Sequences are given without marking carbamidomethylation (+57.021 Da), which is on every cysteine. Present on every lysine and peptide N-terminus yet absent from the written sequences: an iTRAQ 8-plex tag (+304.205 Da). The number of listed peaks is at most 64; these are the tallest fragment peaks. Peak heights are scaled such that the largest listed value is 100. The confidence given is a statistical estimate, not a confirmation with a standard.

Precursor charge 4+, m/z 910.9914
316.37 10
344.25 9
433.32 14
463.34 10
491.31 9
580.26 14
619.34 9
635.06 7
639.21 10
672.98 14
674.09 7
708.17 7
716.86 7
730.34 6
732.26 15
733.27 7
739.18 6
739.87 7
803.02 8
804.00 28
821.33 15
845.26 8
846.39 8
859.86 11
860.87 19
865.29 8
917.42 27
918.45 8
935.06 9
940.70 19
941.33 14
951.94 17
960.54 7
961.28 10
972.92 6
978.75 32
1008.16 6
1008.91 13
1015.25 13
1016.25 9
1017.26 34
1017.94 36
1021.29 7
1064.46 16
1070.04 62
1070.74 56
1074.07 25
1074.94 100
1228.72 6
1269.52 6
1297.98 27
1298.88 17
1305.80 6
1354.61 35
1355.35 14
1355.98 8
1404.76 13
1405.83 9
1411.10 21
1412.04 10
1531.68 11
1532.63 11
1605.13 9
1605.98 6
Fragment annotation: y4 433.32; y5 580.26; b9++ 639.21; y6 708.17; b12++ 804.00; y7 821.33; b13++ 860.87; b14++ or y8-NH3 917.42; b15++ 961.28; b16++ 1017.94; b17++ 1074.94; b20++ 1269.52; b21++ 1297.98; b22++ 1354.61; b23++ 1411.10; b25++ 1531.68; b26++ 1605.13
Top candidate: LSREEGTSLSLENLSLNPYEGLLLQFPFVA
Estimated confidence: very strong, 99%
Modified residues: only the fixed ones
Molecular formula: C159[13C]7H262N39[15N]O51
Precursor error: +0.6 ppm
Measured neutral mass: 3639.936 Da

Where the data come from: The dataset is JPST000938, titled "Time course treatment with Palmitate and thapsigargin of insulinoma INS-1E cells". Species sampled: Rattus rattus. Experimental condition: material: INS-1E insulinoma cells; strain: INS-1E. Digest: trypsin. The measurements used LTQ Orbitrap Velos as the mass spectrometer and CID for fragmentation. Fragment m/z values are accurate only to about 0.5.